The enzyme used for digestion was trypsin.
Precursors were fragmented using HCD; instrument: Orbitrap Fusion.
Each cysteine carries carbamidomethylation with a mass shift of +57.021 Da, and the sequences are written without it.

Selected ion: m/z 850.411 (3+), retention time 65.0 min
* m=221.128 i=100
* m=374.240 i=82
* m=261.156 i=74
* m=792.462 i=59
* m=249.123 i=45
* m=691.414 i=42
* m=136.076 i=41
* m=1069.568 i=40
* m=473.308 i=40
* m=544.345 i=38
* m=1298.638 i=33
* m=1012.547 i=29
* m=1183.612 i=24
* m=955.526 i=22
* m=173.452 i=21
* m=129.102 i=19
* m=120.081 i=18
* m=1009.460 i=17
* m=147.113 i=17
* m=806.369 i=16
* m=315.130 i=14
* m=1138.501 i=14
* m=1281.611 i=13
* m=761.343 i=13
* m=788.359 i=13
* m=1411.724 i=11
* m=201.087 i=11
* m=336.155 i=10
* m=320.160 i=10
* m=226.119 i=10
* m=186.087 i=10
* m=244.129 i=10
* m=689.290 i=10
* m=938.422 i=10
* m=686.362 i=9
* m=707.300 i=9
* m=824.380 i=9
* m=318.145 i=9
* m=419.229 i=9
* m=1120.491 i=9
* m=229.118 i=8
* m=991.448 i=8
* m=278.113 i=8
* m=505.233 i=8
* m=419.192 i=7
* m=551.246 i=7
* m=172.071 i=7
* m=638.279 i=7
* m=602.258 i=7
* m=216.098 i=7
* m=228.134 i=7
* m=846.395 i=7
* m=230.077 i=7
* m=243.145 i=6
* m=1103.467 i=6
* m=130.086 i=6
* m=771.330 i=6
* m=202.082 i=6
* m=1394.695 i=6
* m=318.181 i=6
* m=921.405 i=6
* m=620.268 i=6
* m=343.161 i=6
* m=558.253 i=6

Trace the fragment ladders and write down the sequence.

The precursor is at m/z 850.411, its charge is 3+, and its neutral mass is 2548.211 Da.

y ions, from the C-terminus, starting at water plus a proton (19.018):
y1 147.113: +128.095 = K
y2 261.156: +114.043 = N
y3 374.240: +113.084 = L/I
y4 473.308: +99.068 = V
y5 544.345: +71.037 = A
y6 691.414: +147.069 = F
y7 792.462: +101.048 = T
y8 955.526: +163.064 = Y
y9 1012.547: +57.021 = G
y10 1069.568: +57.021 = G
y11 1183.612: +114.044 = N
y12 1298.638: +115.026 = D
y13 1411.724: +113.086 = L/I
From the last y ion to the intact peptide (MH+): 1137.49 = unidentified residues

The b ions, taken from the N-terminus, build up from a proton (1.007):
b2 249.123: +248.116 = a gap, perhaps F + T
b3 336.155: +87.032 = S
b5 551.246: +215.091 = a gap, perhaps N + T, or Q + S
b6 638.279: +87.033 = S
b8 824.380: +186.101 = a gap, perhaps S + V
b9 938.422: +114.042 = N
b10 1009.460: +71.038 = A
b11 1138.501: +129.041 = E

Result: <248.116>S<215.091>S<186.101>NAELDNGGYTFAVLNK, incomplete where a mass is shown. Any L could be I.

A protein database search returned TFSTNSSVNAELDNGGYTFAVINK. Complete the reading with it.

- TF: calculated 248.116, observed 248.116
- TN: calculated 215.091, observed 215.091
- SV: calculated 186.100, observed 186.101
Calculated mass 2548.208 Da; observed 2548.211 Da.

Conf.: 99%
Marked peaks:
y1	147.113
y2	261.156
y3	374.240
y4	473.308
y5	544.345
y6	691.414
y7	792.462
y8	955.526
y9	1012.547
y10	1069.568
y11	1183.612
y12	1298.638
y13	1411.724
b2	249.123
b3	336.155
b5	551.246
b6	638.279
b8	824.380
b9	938.422
b10	1009.460
b11	1138.501
y1-H2O	129.102
y1-NH3	130.086
y2-H2O	243.145
y2-NH3	244.129
y12-NH3	1281.611
y13-NH3	1394.695
b3-H2O	318.145
b4-H2O	419.192
b6-H2O	620.268
b7-H2O	707.300
b8-H2O	806.369
b10-H2O	991.448
b11-H2O	1120.491
a2	221.128
int NG	172.071
int NA	186.087
int AE	201.087
int NS	202.082
int TN	216.098
int IN	228.134
int LD	229.118
int DN	230.077
int GGY	278.113
int NAE	315.130
int FAV	318.181
int TFA	320.160
int LDN	343.161
int TFAV	419.229
immonium F	120.081
immonium Y	136.076